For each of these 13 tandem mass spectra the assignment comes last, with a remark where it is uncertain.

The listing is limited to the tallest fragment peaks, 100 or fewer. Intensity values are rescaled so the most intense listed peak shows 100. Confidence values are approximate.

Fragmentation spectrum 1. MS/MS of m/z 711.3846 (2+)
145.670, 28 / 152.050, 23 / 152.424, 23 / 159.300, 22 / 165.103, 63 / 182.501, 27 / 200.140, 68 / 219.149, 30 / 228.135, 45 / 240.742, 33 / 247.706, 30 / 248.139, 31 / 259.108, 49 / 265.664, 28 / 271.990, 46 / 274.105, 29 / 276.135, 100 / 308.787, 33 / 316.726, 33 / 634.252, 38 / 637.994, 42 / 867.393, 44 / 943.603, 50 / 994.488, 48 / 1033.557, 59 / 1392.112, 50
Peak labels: 1033.557 -> y10 | 276.135 -> b2 | 259.108 -> b2-NH3 | 248.139 -> a2
Likeliest peptide: FQIGELANTLTSK
Probability correct: 60%

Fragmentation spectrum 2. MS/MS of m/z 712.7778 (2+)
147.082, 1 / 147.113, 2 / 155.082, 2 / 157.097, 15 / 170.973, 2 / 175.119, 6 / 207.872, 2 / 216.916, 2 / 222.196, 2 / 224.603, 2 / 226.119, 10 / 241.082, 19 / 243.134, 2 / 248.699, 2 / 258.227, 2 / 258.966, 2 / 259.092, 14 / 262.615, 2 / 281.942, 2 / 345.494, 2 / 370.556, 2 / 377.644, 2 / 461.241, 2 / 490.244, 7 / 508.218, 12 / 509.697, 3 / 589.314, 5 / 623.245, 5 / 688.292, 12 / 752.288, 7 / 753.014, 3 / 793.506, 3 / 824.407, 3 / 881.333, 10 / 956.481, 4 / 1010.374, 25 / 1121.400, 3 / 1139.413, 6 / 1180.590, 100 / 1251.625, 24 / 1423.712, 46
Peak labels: 175.119 -> y1 | 508.218 -> y4 | 623.245 -> y5 | 752.288 -> y6 | 881.333 -> y7 | 1010.374 -> y8 | 1139.413 -> y9 | 157.097 -> b2 | 688.292 -> y6-CH4SO | 1121.400 -> y9-H2O
Likeliest peptide: GVEEEEEDGEM[+15.9949]R
Probability correct: 99%
Modified residues: oxidation on M11
Intensity explained: 27%
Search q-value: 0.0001
Species: Mus musculus

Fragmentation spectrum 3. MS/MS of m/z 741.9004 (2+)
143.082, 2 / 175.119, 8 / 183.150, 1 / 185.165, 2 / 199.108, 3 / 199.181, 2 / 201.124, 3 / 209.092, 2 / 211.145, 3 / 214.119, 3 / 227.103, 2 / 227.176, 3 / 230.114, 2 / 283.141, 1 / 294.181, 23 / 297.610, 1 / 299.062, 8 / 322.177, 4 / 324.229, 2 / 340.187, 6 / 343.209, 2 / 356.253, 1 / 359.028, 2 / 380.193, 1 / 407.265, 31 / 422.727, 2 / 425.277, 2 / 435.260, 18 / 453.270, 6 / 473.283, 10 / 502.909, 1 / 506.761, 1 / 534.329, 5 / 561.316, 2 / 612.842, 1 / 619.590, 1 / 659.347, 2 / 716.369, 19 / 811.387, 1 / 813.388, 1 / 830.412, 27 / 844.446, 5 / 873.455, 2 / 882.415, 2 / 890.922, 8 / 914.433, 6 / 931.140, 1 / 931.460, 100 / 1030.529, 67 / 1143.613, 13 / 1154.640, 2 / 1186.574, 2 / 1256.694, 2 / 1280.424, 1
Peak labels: 175.119 -> y1 | 473.283 -> y4 | 659.347 -> y6 | 716.369 -> y7 | 830.412 -> y8 | 931.460 -> y9 | 1030.529 -> y10 | 1143.613 -> y11 | 1256.694 -> y12 | 227.103 -> b2 | 340.187 -> b3 | 453.270 -> b4 | 813.388 -> y8-NH3 | 914.433 -> y9-NH3 | 506.761 -> y10-H2O++ | 209.092 -> b2-H2O | 322.177 -> b3-H2O | 435.260 -> b4-H2O | 534.329 -> b5-H2O | 199.108 -> a2 | 425.277 -> a4 | 183.150 -> int PL-CO | 199.181 -> int LL-CO | 201.124 -> int VT | 211.145 -> int PL | 227.176 -> int LL | 324.229 -> int PLL
Likeliest peptide: EPLLVTNGADNALR
Probability correct: 99%
Modified residues: none
Intensity explained: 74%
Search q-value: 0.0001
Species: Mus musculus

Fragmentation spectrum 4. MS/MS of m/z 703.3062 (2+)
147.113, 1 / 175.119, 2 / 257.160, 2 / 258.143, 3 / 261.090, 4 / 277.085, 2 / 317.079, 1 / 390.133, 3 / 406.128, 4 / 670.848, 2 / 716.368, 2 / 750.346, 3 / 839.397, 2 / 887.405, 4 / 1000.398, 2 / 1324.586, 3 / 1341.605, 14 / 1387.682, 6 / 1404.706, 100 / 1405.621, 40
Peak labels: 147.113 -> y1 | 750.346 -> y6 | 887.405 -> y7 | 277.085 -> b2 | 406.128 -> b3 | 1000.398 -> b8 | 257.160 -> y2-H2O | 258.143 -> y2-NH3
Likeliest peptide: M[+15.9949]EELHSQEMQK
Probability correct: 90%
Modified residues: oxidation on M1
Intensity explained: 10%
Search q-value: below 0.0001
Species: Mus musculus

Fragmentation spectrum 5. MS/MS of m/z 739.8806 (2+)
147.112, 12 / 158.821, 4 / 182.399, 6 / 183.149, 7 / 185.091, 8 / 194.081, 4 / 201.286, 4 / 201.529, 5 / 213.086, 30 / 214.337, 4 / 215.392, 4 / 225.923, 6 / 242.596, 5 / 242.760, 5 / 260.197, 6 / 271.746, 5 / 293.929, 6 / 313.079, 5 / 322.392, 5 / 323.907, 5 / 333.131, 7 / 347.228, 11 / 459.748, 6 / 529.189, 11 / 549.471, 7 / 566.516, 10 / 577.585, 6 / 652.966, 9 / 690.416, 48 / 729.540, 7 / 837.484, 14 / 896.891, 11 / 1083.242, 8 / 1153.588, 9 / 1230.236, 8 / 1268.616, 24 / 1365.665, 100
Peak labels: 147.112 -> y1 | 260.197 -> y2 | 347.228 -> y3 | 690.416 -> y6 | 837.484 -> y7 | 1153.588 -> y10 | 1268.616 -> y11 | 1365.665 -> y12 | 183.149 -> a2 | 185.091 -> int PD-CO | 213.086 -> int PD | 529.189 -> int PDNSD
Likeliest peptide: IPDNSDFPFVSLK
Probability correct: 99%
Modified residues: none
Intensity explained: 65%
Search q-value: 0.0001
Species: Mus musculus

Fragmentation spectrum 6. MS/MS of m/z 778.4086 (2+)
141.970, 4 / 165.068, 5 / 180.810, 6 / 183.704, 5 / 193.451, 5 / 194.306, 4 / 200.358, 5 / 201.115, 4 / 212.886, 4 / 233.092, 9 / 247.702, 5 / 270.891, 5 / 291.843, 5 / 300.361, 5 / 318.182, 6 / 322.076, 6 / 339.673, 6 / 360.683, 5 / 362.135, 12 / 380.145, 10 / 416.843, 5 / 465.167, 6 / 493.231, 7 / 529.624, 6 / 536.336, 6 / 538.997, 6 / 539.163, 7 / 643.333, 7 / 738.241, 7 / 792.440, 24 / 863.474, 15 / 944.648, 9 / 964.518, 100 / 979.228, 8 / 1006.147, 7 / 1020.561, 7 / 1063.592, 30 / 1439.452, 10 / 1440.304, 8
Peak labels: 792.440 -> y6 | 863.474 -> y7 | 964.518 -> y8 | 1063.592 -> y9 | 380.145 -> b3 | 493.231 -> b4 | 233.092 -> b2-H2O | 362.135 -> b3-H2O
Likeliest peptide: YSELVTAFQTLQR
Probability correct: 90%
Modified residues: none
Intensity explained: 53%
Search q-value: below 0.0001
Species: Mus musculus

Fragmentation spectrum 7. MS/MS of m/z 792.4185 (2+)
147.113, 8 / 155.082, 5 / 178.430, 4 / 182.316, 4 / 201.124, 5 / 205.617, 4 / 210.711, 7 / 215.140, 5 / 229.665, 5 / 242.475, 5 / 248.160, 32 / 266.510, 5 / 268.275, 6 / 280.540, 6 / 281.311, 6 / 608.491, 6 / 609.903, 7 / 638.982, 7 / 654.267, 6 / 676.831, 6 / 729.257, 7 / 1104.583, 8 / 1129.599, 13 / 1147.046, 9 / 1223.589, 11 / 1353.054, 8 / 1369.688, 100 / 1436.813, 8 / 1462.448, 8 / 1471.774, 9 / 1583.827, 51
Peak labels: 147.113 -> y1 | 248.160 -> y2 | 1104.583 -> y10 | 1369.688 -> y12 | 215.140 -> b2 | 1223.589 -> b11 | 676.831 -> y12-NH3++ | 1583.827 -> precursor | 201.124 -> int SL
Likeliest peptide: TLHQGEDSLLELTK
Probability correct: 90%
Modified residues: none
Intensity explained: 61%
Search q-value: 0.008
Species: Mus musculus

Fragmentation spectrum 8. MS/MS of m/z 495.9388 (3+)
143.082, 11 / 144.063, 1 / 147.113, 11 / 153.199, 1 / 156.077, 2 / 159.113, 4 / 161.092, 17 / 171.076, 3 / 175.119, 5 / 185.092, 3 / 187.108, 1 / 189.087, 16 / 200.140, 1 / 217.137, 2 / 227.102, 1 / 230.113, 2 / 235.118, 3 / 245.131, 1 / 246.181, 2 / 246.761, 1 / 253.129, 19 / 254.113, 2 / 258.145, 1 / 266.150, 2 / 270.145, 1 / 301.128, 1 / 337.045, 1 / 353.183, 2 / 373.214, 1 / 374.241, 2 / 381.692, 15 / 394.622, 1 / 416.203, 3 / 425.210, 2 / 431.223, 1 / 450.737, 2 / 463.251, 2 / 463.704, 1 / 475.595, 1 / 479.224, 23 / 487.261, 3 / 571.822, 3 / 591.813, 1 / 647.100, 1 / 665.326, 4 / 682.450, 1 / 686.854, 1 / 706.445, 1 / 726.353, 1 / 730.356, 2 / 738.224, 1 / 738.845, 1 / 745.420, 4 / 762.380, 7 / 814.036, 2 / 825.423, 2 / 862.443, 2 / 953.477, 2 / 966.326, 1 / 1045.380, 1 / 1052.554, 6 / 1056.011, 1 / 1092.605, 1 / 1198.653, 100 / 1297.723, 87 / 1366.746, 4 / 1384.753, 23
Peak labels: 147.113 -> y1 | 246.181 -> y2 | 374.241 -> y4 | 1198.653 -> y12 | 1297.723 -> y13 | 1384.753 -> y14 | 189.087 -> b2 | 1366.746 -> y14-H2O | 171.076 -> b2-H2O | 270.145 -> b3-H2O | 161.092 -> a2 | 159.113 -> int SV-CO | 187.108 -> int SV
Likeliest peptide: TSVGSRPQAEVAGVK
Probability correct: 90%
Modified residues: none
Intensity explained: 62%
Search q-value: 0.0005
Species: Mus musculus

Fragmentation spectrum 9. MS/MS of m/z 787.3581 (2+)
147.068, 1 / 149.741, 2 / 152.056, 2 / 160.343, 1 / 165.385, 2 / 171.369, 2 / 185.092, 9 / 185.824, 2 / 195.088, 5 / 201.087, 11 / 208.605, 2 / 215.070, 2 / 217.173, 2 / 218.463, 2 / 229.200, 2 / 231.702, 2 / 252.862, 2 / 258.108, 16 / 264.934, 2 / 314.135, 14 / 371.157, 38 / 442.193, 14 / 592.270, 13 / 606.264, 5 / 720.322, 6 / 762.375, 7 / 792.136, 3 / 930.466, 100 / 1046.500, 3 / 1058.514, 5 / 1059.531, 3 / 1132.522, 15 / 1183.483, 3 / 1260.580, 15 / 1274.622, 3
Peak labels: 592.270 -> y6 | 762.375 -> y8 | 930.466 -> y10 | 1132.522 -> y12 | 1260.580 -> y14 | 185.092 -> b2 | 314.135 -> b3 | 371.157 -> b4 | 442.193 -> b5 | 201.087 -> int AE | 258.108 -> int AEG
Likeliest peptide: [+42.0106]-AAEGASDPAGLSEGSGR
Probability correct: 90%
Modified residues: acetylation on the N-terminus
Intensity explained: 80%
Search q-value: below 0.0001
Species: Mus musculus

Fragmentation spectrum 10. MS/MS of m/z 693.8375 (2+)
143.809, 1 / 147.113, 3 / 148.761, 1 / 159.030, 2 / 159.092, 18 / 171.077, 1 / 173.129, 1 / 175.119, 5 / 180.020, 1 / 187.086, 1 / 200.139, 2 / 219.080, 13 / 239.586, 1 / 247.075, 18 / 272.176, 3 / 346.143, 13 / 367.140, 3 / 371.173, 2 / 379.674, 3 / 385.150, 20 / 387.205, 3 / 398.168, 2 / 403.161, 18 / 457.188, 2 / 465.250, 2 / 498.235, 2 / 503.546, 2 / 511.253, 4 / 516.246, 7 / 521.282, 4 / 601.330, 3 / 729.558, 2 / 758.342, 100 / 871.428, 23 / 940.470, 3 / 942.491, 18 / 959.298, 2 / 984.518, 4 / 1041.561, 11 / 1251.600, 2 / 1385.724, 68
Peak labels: 175.119 -> y1 | 758.342 -> y7 | 379.674 -> y7++ | 871.428 -> y8 | 984.518 -> y9 | 403.161 -> b3 | 516.246 -> b4 | 385.150 -> b3-H2O | 498.235 -> b4-H2O | 387.205 -> int SWL | 159.092 -> imm. W
Likeliest peptide: ESWLLPGEEGNR
Probability correct: 90%
Modified residues: none
Intensity explained: 51%
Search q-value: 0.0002
Species: Mus musculus

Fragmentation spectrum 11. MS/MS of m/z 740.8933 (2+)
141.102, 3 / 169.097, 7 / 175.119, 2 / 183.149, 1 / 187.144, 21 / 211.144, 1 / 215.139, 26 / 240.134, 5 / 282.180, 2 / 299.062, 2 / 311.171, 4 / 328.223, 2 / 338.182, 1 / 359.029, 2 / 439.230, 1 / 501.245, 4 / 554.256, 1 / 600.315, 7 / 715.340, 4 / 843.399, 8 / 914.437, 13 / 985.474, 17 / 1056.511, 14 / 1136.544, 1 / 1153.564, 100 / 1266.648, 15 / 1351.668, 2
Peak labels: 175.119 -> y1 | 338.182 -> y2 | 501.245 -> y3 | 600.315 -> y4 | 715.340 -> y5 | 843.399 -> y6 | 914.437 -> y7 | 985.474 -> y8 | 1056.511 -> y9 | 1153.564 -> y10 | 1266.648 -> y11 | 215.139 -> b2 | 328.223 -> b3 | 1136.544 -> y10-NH3 | 187.144 -> a2 | 141.102 -> int PA-CO | 169.097 -> int PA | 183.149 -> int LP-CO | 211.144 -> int LP | 240.134 -> int PAA | 282.180 -> int LPA | 311.171 -> int PAAA | 439.230 -> int PAAAQ | 554.256 -> int PAAAQD
Likeliest peptide: TILPAAAQDVYYR
Probability correct: 99%
Modified residues: none
Intensity explained: 98%
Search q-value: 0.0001
Species: Mus musculus

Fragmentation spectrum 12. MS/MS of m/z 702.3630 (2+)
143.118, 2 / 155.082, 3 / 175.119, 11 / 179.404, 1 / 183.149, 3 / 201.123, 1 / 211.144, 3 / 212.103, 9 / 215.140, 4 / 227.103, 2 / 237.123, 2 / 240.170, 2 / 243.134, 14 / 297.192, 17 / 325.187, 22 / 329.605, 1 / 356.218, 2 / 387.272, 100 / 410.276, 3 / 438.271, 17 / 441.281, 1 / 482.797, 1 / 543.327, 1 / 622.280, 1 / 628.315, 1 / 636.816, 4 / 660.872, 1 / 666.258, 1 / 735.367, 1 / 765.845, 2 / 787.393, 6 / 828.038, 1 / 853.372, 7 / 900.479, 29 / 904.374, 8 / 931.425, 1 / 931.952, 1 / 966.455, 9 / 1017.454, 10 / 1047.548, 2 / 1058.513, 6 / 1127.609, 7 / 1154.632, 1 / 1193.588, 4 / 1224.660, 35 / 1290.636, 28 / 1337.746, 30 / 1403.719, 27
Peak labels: 175.119 -> y1 | 387.272 -> y3 | 1290.636 -> y11 | 243.134 -> b2 | 1017.454 -> b9 | 636.816 -> y11-H2O++ | 215.140 -> a2 | 1403.719 -> precursor | 325.187 -> int VPQ
Likeliest peptide: LETM[+15.9949]VPQDSVLR
Probability correct: 65%

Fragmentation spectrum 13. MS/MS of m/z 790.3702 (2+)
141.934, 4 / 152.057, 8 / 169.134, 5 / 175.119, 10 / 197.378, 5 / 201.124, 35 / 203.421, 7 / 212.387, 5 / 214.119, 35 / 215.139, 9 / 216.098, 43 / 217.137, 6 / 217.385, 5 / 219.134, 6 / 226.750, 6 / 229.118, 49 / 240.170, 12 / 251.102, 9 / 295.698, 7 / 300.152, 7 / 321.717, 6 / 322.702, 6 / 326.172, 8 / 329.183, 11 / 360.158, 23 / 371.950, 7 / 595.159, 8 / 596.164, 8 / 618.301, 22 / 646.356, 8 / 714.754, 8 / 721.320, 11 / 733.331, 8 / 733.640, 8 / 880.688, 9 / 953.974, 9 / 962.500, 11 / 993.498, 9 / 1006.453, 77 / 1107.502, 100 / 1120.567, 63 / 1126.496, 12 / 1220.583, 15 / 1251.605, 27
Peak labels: 721.320 -> y7 | 1006.453 -> y10 | 1107.502 -> y11 | 1220.583 -> y12 | 229.118 -> b2 | 360.158 -> b3 | 329.183 -> y3-H2O | 201.124 -> a2 | 215.139 -> int LT
Likeliest peptide: EVMLTGDLGGMEEAK
Probability correct: 90%
Modified residues: none
Intensity explained: 44%
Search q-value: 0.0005
Species: Mus musculus

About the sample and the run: This one is from Mus musculus. Desthiobiotinylated in vitro transcribed RNA probes on streptavidin beads incubated with differentiated CAD or N2a cell lysate; eluates TCA-precipitated, microwave-assisted trypsin digestion; nanoAcquity UPLC with Q Exactive, HCD; MaxQuant label-free. Protein digestion was performed with trypsin. The mass spectrometer was Q Exactive HF. Multiply charged fragments may be listed at their singly charged m/z, since the data were charge-deconvoluted.